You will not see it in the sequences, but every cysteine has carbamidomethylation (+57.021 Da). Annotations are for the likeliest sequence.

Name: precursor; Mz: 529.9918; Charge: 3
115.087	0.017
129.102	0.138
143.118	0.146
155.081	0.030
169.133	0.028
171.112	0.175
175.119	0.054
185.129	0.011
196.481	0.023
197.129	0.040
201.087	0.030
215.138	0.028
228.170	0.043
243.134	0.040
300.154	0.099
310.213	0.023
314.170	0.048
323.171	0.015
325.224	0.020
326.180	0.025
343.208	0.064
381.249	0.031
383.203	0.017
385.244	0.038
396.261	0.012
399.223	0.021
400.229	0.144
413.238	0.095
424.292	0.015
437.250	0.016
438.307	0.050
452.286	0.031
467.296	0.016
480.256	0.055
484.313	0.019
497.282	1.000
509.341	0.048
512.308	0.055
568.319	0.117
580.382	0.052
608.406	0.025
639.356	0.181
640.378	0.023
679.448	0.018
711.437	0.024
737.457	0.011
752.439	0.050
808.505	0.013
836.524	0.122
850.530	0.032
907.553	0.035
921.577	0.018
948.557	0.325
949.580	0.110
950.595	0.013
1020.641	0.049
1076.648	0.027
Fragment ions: y1 at 175.119, y3 at 343.208, y4 at 400.229, y5 at 497.282, y6 at 568.319, y7 at 639.356, y8 at 752.439, y10 at 948.557, y11 at 1076.648, b2 at 171.112, b3 at 300.154, b4 at 413.238, b5 at 512.308, b7 at 737.457, b8 at 836.524, b10 at 1020.641, y3-NH3 at 326.180, y4-NH3 at 383.203, y5-NH3 at 480.256, a2 at 143.118, a4 at 385.244, a5 at 484.313, int. PG at 155.081, int. PV-CO at 169.133, int. IA at 185.129, int. PV at 197.129, int. AE at 201.087, int. EI-CO at 215.138, int. VK at 228.170, int. EI at 243.134, int. PVI at 310.213, int. AEI at 314.170, int. APGP at 323.171, int. VKP at 325.224, int. PVIA at 381.249, int. VKPV at 424.292, int. IVKP at 438.307, int. PVIAA at 452.286
Best candidate: VAEIVKPVIAAPGPAR (confidence 99%)
Mods: none
Elemental formula: C73H126N20O19
Cleavages seen: 13 of 15
Source protein: HMG box domain-containing protein (SMACR_02857, A0A8S8ZTQ2)
Position in protein: 9-24
Species: Sordaria macrospora
Neutral mass: 1586.954 Da
Order not shown by the fragments: V1-A2, P14-A15

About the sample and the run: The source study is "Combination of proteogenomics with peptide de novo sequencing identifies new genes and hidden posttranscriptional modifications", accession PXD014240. Species: Sordaria macrospora. Proteins were cut into peptides with trypsin.